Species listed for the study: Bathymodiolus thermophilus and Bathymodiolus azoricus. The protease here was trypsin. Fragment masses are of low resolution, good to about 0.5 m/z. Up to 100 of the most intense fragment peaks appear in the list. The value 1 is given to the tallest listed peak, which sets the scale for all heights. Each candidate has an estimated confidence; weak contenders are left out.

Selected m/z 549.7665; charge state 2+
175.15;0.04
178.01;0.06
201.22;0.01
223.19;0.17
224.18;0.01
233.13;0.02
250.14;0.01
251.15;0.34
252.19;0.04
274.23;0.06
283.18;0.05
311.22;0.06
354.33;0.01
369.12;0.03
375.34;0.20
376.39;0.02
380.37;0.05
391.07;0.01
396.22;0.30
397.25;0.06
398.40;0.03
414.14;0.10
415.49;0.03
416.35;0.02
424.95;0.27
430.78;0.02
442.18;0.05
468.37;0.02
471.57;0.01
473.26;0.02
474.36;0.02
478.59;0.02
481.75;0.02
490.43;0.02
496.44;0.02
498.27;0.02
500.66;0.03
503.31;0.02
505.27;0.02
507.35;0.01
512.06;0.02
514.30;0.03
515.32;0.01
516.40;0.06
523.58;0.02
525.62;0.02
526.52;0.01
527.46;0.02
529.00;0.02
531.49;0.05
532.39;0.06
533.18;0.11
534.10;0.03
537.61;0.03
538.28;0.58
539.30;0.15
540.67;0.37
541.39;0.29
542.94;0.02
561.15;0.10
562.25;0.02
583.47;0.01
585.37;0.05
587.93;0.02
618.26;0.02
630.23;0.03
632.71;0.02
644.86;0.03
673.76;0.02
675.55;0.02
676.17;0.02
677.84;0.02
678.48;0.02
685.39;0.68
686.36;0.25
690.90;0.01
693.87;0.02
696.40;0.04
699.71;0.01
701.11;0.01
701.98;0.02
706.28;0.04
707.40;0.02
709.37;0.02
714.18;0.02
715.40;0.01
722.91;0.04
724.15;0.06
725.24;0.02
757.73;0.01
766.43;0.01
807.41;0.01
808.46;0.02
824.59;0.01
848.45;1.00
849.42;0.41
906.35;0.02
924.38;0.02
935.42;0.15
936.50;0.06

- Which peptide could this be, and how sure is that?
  {"YSYFYTVR": "very strong"}

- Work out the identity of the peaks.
  848.45 (y6), 685.39 (y5), 538.28 (y4), 849.42 (y6 M+1), 540.67 (precursor-H2O²⁺), 251.15 (b2), 396.22 (b3-H2O), 424.95 (y6²⁺), 686.36 (y5 M+1), 375.34 (y3), 223.19 (a2), 935.42 (y7), 539.30 (y4 M+1), 533.18 (a4), 414.14 (b3), 561.15 (b4), 397.25 (b3-H2O M+1), 274.23 (y2), 936.50 (y7 M+1), 175.15 (y1), 706.28 (b5-H2O), 924.38 (b7), 376.39 (y3 M+1), 233.13 (b2-H2O), 562.25 (b4 M+1), 707.40 (b5-H2O M+1)

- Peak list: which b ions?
  b2, b3, b4 and b7.

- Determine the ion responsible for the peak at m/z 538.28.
  Ion y4 is the peak at m/z 538.28: the last 4 residues (YTVR), charge 1+.

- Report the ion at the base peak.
  The peak at m/z 848.45 is y6: the last 6 residues (YFYTVR), charge 1+.